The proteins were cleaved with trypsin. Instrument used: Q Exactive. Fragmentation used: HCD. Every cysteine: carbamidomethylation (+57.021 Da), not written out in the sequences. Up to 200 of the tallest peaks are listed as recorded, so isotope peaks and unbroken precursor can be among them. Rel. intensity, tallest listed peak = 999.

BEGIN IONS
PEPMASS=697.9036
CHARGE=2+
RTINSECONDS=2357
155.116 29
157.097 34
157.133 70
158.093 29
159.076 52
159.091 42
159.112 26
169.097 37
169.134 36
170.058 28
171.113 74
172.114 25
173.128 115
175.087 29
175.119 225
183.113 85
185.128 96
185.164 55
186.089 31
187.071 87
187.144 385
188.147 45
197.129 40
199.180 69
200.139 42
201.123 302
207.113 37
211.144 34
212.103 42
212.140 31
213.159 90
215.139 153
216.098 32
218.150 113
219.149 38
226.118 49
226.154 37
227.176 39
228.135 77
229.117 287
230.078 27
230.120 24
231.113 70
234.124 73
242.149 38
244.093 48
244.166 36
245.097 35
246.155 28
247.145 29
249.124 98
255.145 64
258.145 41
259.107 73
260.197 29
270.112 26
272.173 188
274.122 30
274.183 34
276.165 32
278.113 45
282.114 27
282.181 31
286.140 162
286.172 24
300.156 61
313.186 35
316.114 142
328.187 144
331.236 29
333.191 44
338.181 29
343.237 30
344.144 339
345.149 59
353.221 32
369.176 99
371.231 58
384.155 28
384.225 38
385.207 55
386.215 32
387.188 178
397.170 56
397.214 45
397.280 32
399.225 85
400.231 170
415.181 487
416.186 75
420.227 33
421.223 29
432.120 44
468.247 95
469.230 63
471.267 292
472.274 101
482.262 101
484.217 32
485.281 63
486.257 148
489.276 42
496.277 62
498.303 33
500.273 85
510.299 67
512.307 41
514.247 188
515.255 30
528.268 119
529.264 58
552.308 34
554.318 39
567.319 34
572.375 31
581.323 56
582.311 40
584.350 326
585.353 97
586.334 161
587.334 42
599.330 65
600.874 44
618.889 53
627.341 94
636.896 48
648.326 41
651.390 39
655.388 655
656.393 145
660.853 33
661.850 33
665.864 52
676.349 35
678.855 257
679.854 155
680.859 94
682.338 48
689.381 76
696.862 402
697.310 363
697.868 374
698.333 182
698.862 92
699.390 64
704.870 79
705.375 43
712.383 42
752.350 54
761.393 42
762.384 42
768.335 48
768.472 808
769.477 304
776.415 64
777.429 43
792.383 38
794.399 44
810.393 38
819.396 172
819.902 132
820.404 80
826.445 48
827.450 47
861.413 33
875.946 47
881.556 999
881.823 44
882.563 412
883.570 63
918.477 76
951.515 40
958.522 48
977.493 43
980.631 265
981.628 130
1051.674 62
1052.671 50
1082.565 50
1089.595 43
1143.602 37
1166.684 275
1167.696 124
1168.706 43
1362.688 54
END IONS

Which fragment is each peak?
| m/z | ion |
|---|---|
| 175.119 | y1 +R |
| 272.173 | y2 +P |
| 400.231 | y3 +Q |
| 471.267 | y4 +A |
| 584.350 | y5 +L |
| 655.388 | y6 +A |
| 768.472 | y7 +L |
| 881.556 | y8 +I |
| 980.631 | y9 +V |
| 1166.684 | y11 +DA |
| 229.117 | b2 +VE |
| 344.144 | b3 +D |
| 415.181 | b4 +A |
| 514.247 | b5 +V |
| 627.341 | b6 +I |
| 158.093 | y1-NH3 |
| 255.145 | y2-NH3 |
| 567.319 | y5-NH3 |
| 397.170 | b4-H2O |
| 201.123 | a2 |
| 387.188 | a4 |
| 486.257 | a5 |
| 689.381 | prec-NH3^2 |
| 157.133 | internal LA-CO |
| 159.076 | internal DA-CO |
| 171.113 | internal AV |
| 185.128 | internal LA |
| 185.164 | internal VI-CO |
| 187.071 | internal DA |
| 199.180 | internal IL-CO |
| 213.159 | internal VI |
| 226.118 | internal QP |
| 227.176 | internal IL |
| 286.140 | internal DAV |
| 313.186 | internal LAQ |
| 316.114 | internal EDA |
| 384.225 | internal ALAQ |
| 397.280 | internal AVIL |
| 399.225 | internal DAVI |
| 172.114 | internal AV 13C |
| 230.120 | b2 13C |
| 345.149 | b3 13C |
| 416.186 | b4 13C |
| 472.274 | y4 13C |
| 515.255 | b5 13C |
| 585.353 | y5 13C |
| 656.393 | y6 13C |
| 769.477 | y7 13C |
| 882.563 | y8 13C |
| 883.570 | y8 13C2 |
| 981.628 | y9 13C |
| 1167.696 | y11 13C |
| 1168.706 | y11 13C2 |

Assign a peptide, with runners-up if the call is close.
  VEDAVILALAQPR, confident